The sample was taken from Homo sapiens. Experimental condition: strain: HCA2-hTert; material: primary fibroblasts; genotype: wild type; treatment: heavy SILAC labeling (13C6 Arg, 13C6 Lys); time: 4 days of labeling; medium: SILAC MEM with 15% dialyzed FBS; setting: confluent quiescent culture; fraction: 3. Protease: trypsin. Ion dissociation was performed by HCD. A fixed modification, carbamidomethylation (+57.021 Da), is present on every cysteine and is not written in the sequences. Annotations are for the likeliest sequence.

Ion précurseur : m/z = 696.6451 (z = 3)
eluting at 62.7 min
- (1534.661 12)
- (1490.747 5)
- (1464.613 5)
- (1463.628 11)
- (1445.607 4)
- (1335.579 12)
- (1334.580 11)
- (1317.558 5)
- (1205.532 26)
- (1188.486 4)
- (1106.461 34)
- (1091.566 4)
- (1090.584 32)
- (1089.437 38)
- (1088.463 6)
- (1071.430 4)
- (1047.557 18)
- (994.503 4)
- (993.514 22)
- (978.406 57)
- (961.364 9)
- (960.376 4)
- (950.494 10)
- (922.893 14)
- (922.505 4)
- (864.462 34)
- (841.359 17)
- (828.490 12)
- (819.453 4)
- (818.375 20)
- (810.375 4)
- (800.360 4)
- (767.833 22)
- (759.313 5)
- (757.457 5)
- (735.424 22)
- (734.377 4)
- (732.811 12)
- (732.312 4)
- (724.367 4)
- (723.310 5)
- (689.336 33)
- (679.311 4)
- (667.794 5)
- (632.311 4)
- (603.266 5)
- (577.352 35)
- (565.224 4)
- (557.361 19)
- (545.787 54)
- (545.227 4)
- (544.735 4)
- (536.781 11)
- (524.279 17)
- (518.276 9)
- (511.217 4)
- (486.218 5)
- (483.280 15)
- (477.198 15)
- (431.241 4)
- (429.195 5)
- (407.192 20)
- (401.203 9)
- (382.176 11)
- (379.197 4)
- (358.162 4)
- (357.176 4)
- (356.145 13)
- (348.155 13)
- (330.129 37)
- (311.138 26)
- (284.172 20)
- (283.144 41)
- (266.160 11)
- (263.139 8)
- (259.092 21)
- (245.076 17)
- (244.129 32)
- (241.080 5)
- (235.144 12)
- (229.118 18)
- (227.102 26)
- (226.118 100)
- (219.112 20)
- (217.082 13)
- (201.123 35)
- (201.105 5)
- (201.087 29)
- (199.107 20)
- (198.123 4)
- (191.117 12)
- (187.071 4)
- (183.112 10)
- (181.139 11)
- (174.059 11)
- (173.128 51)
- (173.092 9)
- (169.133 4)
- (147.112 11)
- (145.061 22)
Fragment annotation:
y(1)+ 147.112
y(2)+ 284.172
y(3)+ 431.241
y(4)+ 518.276
y(5)+ 632.311
y(6)+ 689.336
y(7)+ 818.375
y(8)+ 978.406
y(9)+ 1106.461
y(10)+ 1205.532
y(10)++ 603.266
y(11)+ 1334.580
y(11)++ 667.794
y(12)+ 1463.628
y(12)++ 732.312
y(13)+ 1534.661
y(13)++ 767.833
y(14)++ 841.359
y(15)++ 922.893
b(1)+ 145.061
b(2)+ 244.129
b(3)+ 407.192
y(2)-H2O+ 266.160
y(7)-H2O+ 800.360
y(8)-NH3+ 961.364
y(9)-H2O+ 1088.463
y(9)-NH3+ 1089.437
y(9)-H2O++ 544.735
y(9)-NH3++ 545.227
y(11)-NH3+ 1317.558
y(12)-H2O+ 1445.607
y(12)-H2O++ 723.310
y(13)-NH3++ 759.313
b(2)-H2O+ 226.118
a(3)+ 379.197
int. AEE 330.129
int. FAE 348.155
int. EVQ 357.176
int. EEV 358.162
int. YFA 382.176
int. AEEV 429.195
int. FAEE 477.198
int. EEVQ 486.218
int. YFAE 511.217
y(11)+ 13C 1335.579
Best match: [Carbamyl]-TVYFAEEVQCEGNSFHK (prob. 0.99)
Elemental formula: C91H130N24O31S
From protein: Cysteine and glycine-rich protein 1 (CSRP1, P21291)
Organism: Homo sapiens
Observed mass: 2086.913 Da